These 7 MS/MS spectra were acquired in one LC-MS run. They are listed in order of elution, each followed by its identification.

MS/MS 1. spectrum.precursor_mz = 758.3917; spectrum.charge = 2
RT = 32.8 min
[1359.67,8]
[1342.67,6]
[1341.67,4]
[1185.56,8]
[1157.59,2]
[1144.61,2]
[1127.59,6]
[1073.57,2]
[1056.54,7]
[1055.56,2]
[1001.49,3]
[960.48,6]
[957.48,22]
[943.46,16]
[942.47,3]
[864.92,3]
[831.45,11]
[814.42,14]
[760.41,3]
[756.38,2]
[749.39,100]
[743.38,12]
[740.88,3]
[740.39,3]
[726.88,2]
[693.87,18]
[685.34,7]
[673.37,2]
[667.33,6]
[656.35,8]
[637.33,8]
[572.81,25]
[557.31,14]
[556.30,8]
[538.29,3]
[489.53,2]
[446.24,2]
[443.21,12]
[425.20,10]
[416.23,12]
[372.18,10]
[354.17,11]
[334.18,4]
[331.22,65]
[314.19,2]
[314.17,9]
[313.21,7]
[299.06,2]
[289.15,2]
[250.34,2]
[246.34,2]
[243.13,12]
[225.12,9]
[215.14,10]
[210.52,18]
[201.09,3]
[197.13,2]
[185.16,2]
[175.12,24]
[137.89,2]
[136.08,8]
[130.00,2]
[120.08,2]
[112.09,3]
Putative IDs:
- ELEALEASGGIDRR [confident, 99%]
Calculated mass: 1514.7689 Da
Backbone bonds with an ion: 11 of 13
Protein: Small ribosomal subunit protein uS2 (rpsB, P74071)
Peak assignments: precursor-H2O²⁺ 749.39, y2 331.22, y11²⁺ 572.81, y1 175.12, y13²⁺ 693.87, y9-NH3 943.46, y8-NH3 814.42, b4 443.21, b2 243.13, y7-NH3 743.38, y8²⁺ 416.23, y8 831.45, b3-H2O 354.17, b4-H2O 425.20, b3 372.18, a2 215.14, b2-H2O 225.12, internal LEA 314.17, y6-NH3 656.35, b5 556.30, b12 1185.56, y12²⁺ 637.33, y10-NH3 1056.54, y2-H2O 313.21, b6 685.34, y9 960.48, y11-NH3 1127.59, b6-H2O 667.33, b13 M+1 1342.67, b13 1341.67, internal EA 201.09, b5-H2O 538.29, immonium R-NH3 112.09, y9-H2O 942.47, y7 760.41, y6 673.37, y11 1144.61, y3 446.24, y10-H2O 1055.56, y2-NH3 314.19, y10 1073.57, b7 756.38

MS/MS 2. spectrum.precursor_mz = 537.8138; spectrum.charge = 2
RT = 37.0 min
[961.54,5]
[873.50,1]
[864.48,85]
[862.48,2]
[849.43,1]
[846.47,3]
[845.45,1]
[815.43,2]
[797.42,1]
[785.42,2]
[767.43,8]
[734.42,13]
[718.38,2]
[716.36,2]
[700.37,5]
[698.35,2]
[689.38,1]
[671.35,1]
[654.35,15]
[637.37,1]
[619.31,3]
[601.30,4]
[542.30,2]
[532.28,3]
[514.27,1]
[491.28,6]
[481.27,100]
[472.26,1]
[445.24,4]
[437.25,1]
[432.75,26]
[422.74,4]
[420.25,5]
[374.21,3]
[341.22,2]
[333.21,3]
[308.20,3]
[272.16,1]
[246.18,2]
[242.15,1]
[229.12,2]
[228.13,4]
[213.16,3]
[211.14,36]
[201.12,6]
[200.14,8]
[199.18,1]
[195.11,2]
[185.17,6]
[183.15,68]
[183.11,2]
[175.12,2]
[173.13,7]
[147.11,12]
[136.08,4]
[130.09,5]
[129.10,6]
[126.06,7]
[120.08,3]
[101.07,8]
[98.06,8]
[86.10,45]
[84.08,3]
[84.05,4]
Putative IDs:
- LPPLYASSVK [confident, 99%]
Calculated mass: 1073.6121 Da
Backbone bonds with an ion: 9 of 9
Protein: Slr1505 protein (slr1505, P73943)
Peak assignments: y9²⁺ 481.27, y8 864.48, a2 183.15, immonium L/I 86.10, b2 211.14, y8²⁺ 432.75, y6 654.35, y1 147.11, y7 767.43, y5 491.28, y1-H2O 129.10, y4 420.25, y1-NH3 130.09, y9 961.54, internal PLYA 445.24, immonium Y 136.08, b3 308.20, internal PLYAS 532.28, immonium K-NH3 84.08, internal PLYASS 619.31, y8-H2O 846.47, internal PLY 374.21, y3 333.21, internal PP 195.11, y2 246.18, internal PPLYA 542.30, b6-H2O 637.37, y9-H2O²⁺ 472.26

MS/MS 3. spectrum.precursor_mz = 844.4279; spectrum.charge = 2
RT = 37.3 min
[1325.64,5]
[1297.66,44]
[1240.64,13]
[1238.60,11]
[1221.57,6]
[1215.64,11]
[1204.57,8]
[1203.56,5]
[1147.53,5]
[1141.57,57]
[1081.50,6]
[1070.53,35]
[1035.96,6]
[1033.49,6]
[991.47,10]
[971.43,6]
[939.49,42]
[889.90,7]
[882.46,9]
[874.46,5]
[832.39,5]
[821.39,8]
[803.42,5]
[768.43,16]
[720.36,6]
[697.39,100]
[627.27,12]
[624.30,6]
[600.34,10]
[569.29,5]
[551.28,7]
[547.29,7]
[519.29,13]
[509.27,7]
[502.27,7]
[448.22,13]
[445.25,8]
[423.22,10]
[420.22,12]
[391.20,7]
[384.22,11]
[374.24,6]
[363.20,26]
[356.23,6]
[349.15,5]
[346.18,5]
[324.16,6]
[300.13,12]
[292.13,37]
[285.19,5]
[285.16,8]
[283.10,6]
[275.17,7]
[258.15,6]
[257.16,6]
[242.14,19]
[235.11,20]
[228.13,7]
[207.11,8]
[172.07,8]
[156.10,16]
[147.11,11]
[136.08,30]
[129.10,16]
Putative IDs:
- YAGVGVAMGNAPPEVQK [confident, 99%]
Calculated mass: 1686.8399 Da
Backbone bonds with an ion: 14 of 16
Protein: Sll1524 protein (sll1524, P74365)
Peak assignments: y6 697.39, y11 1141.57, y13 1297.66, y9 939.49, b3 292.13, y10 1070.53, immonium Y 136.08, a4 363.20, b2 235.11, y7 768.43, y1-H2O 129.10, a6 519.29, y12 1240.64, b5 448.22, a5 420.22, y1 147.11, y5 600.34, b11 991.47, internal PPEV 423.22, y8 882.46, internal GN 172.07, a2 207.11, internal AGVG 285.16, y2 275.17, b4 391.20, internal VQ 228.13, internal PPEVQ 551.28, b6 547.29, y3-H2O 356.23, y2-NH3 258.15, y2-H2O 257.16, y3 374.24, internal PPE 324.16

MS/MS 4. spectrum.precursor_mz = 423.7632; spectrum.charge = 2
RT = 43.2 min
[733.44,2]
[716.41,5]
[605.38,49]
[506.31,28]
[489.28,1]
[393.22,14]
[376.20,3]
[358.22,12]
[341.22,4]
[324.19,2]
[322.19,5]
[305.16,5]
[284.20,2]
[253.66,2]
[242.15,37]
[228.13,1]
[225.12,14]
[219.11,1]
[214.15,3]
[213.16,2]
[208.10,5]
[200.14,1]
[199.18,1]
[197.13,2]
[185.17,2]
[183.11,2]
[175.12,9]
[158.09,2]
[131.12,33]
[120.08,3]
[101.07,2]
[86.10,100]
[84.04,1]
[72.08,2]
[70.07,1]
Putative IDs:
- LQVLAFR [confident, 99%]
Calculated mass: 845.5123 Da
Backbone bonds with an ion: 6 of 6
Protein: Magnesium transporter MgtE (mgtE, P73368)
Peak assignments: immonium L/I 86.10, y5 605.38, b2 242.15, y4 506.31, b2-NH3 225.12, y3 393.22, y1 175.12, y6-NH3 716.41, y2-NH3 305.16, y2 322.19, b3 341.22, immonium F 120.08, y3-NH3 376.20, a2 214.15, y6 733.44, immonium V 72.08, y4²⁺ 253.66, b3-NH3 324.19, internal VL 213.16, y1-NH3 158.09, immonium Q 101.07, internal VL-CO 185.17, internal VLA 284.20, internal QV-CO 200.14, y4-NH3 489.28, internal AF 219.11, internal QV 228.13, immonium Q-NH3 84.04

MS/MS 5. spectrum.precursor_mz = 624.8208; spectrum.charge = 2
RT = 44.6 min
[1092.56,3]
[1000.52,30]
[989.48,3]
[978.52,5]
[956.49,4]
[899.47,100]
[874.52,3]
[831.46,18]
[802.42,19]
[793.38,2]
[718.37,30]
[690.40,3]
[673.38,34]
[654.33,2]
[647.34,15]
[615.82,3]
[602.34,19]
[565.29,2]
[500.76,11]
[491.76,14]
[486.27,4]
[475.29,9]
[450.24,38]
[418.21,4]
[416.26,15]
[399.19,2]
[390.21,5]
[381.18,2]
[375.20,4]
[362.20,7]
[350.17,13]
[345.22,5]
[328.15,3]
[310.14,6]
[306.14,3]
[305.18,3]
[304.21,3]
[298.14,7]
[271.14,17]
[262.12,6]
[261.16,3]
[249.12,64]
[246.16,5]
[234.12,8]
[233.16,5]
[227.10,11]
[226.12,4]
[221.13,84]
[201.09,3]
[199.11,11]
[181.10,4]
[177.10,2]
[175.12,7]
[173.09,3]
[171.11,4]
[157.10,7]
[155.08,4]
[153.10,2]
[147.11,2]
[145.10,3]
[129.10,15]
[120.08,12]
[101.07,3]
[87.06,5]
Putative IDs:
- TFTPEAWAVAR [confident, 99%]
Calculated mass: 1247.6299 Da
Backbone bonds with an ion: 9 of 10
Protein: Uncharacterized protein ssr3122 (ssr3122, P73055)
Peak assignments: y8 899.47, a2 221.13, b2 249.12, y8²⁺ 450.24, y6 673.38, y9 1000.52, y7 802.42, y5 602.34, y4 416.26, y9-H2O²⁺ 491.76, b3 350.17, immonium F 120.08, y9²⁺ 500.76, internal PE 227.10, internal TP 199.11, internal PEA 298.14, y1 175.12, internal TPE-H2O 310.14, y3 345.22, y2 246.16, internal TP-H2O 181.10, internal AV 171.11, internal EA-CO 173.09, internal EA 201.09, precursor-H2O²⁺ 615.82, internal TPE 328.15, internal PEAWAV 654.33, y10-H2O²⁺ 565.29, internal TPEA 399.19

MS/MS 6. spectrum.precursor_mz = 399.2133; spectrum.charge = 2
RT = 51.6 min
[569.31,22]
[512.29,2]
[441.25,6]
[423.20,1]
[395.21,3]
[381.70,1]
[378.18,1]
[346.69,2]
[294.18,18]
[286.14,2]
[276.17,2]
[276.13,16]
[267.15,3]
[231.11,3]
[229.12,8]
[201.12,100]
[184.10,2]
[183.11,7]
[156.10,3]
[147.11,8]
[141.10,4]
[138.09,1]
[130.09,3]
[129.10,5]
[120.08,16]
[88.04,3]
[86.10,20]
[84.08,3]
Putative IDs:
- DLGAFFK [confident, 99%]
Calculated mass: 796.4119 Da
Backbone bonds with an ion: 5 of 6
Protein: Slr1116 protein (slr1116, P72629)
Peak assignments: a2 201.12, y5 569.31, immonium L/I 86.10, y2 294.18, immonium F 120.08, internal GAF 276.13, y1 147.11, b2 229.12, y3 441.25, y1-H2O 129.10, immonium K-NH3 84.08, a1 88.04, y1-NH3 130.09, y2-H2O 276.17, y4 512.29, b3 286.14, internal GAFF 423.20

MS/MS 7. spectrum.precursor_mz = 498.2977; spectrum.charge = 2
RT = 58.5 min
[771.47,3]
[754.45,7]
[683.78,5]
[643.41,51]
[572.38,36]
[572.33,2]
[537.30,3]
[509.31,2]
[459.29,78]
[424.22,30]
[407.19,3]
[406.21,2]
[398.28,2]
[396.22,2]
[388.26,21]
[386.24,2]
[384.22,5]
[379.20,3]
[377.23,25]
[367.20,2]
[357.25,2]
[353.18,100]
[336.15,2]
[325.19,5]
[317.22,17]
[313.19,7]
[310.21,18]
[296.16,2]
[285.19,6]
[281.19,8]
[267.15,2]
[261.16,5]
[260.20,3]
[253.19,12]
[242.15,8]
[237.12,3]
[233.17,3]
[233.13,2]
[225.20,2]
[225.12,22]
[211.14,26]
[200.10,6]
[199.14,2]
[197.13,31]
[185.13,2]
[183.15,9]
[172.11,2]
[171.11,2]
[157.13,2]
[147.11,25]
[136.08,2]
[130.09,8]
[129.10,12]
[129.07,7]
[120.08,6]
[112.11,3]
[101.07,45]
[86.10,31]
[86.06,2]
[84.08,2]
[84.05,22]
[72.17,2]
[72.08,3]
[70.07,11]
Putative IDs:
- [-17.0265]-QLQAIAAGLK [confident, 99%]
Calculated mass: 994.5811 Da
Backbone bonds with an ion: 8 of 9
Protein: Probable septum site-determining protein MinC (minC, Q55901)
Peak assignments: b3 353.18, y5 459.29, y7 643.41, immonium Q 101.07, y6 572.38, a2 197.13, immonium L/I 86.10, b4 424.22, y1 147.11, b2 225.12, a1 84.05, y4 388.26, y3 317.22, y1-H2O 129.10, internal LQ 242.15, y1-NH3 130.09, internal AG 129.07, internal LQA 313.19, y8-NH3 754.45, internal QA 200.10, a3 325.19, internal QAIA 384.22, y8 771.47, b5 537.30, y2 260.20, b4-NH3 407.19, immonium K-NH3 84.08, internal AI-CO 157.13, a5 509.31, internal GL 171.11, a4 396.22, internal AI 185.13, b4-H2O 406.21, y8²⁺ 386.24, b3-NH3 336.15, internal QA-CO 172.11

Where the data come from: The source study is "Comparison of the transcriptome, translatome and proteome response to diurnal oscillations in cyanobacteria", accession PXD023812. The sample material stems from Synechocystis sp. PCC 6803 substr. GT-I. Bead-beating lysis in 8 M urea/TEAB, DTT/CAA reduction-alkylation, Lys-C then trypsin digestion, C18 Sep-Pak cleanup; nanoLC on 50 cm C18 column, 90 min gradient, Q Exactive HF data-dependent Top 8 acquisition. Conditions of this sample: strain: PCC 6803 substrain GT-I; material: cells; medium: BG-11; setting: turbidostat photobioreactor, artificial day-night light regime, 7% CO2. Digestion enzyme: trypsin. Spectra from Q Exactive HF, fragmentation method HCD.